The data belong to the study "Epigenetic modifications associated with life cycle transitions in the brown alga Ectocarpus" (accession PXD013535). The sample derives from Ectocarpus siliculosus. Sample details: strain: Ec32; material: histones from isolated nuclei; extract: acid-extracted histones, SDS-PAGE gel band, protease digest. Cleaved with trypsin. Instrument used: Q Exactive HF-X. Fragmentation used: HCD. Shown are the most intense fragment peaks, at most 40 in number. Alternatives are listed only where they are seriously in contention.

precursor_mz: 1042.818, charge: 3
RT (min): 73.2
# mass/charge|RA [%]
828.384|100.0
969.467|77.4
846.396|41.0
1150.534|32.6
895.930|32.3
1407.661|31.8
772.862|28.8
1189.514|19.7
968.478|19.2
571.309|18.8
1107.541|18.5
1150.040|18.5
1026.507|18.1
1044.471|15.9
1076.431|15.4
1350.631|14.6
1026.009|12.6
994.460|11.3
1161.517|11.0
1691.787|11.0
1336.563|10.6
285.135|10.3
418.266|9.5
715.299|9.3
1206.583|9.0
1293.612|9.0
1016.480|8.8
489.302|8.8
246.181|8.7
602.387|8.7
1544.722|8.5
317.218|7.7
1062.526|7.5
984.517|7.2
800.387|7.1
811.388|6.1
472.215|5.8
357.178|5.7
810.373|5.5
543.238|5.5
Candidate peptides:
#1 LGADADERPC[Trioxidation]IFVFHGGSGSSEEDIATAVK (confidence 90%)
Elemental formula: C132H204N36O50S
Intensity explained: 82%
Backbone bonds with an ion: 18 of 29
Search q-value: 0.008
From protein: fructose-bisphosphate aldolase (Esi_0138_0072, D7FJY2)
Neutral mass: 3125.432 Da
Residues whose order the peaks leave open: L1-D4, A5-D6, E7-R8, P9-C10, G19-S20, S21-D24, V29-K30
Matched peaks: y2 at 246.181, int. FH at 285.135, y3 at 317.218, b4 at 357.178, y4 at 418.266, int. ADER at 472.215, y5 at 489.302, b6 at 543.238, y6 at 602.387, y16^2 at 772.862, a8 at 800.387, b8-18 at 810.373, b8 at 828.384, y17^2 at 846.396, y18^2 at 895.930, y19^2 at 969.467, y20^2 at 1026.009, y20^2 isotope at 1026.507, y10 at 1062.526, b10 at 1076.431, y22^2 at 1150.040, y22^2 isotope at 1150.534, a11 at 1161.517, b11 at 1189.514, y12 at 1206.583, y13 at 1293.612, y14 at 1350.631, y15 at 1407.661, y16 at 1544.722, y17 at 1691.787